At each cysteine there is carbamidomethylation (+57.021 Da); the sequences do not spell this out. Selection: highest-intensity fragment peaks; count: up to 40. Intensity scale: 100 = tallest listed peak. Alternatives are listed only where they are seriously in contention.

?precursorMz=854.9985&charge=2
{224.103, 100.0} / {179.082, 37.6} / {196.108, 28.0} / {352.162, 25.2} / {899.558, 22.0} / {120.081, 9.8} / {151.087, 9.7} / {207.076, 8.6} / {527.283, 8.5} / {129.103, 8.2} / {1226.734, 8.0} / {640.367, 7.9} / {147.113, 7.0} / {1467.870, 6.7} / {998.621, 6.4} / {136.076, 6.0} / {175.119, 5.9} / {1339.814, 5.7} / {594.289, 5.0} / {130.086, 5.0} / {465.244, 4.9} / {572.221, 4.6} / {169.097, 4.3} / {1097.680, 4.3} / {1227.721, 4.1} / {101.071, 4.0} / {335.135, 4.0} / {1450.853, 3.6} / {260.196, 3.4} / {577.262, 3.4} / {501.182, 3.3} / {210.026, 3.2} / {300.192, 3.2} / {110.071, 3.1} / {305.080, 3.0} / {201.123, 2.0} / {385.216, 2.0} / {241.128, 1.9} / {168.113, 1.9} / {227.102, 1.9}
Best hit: (+42.01)-QAQIEVVPSASALIIK (high, 99%)
Calculated monoisotopic mass: 1707.9771 Da | Precursor error: +3.1 ppm | Explained intensity: 59% | Bond coverage: 8 of 15 | Observed mass: 1707.982 Da | Stretches of unproven order: Q1-A2, P8-I14
Fragment ions: 147.113 [y1], 260.196 [y2], 899.558 [y9], 998.621 [y10], 1097.680 [y11], 1226.734 [y12], 1339.814 [y13], 1467.870 [y14], 129.103 [y1-H2O], 130.086 [y1-NH3], 1450.853 [y14-NH3], 224.103 [b2-H2O], 352.162 [b3-H2O], 465.244 [b4-H2O], 594.289 [b5-H2O], 527.283 [PSASAL internal], 101.071 [immonium Q]

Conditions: Sample organism: Homo sapiens. Conditions of this sample: material: colon tissue; method: LC-MS/MS, Q Exactive HF. Proteins were proteolysed with trypsin. Which fragmentation method? HCD.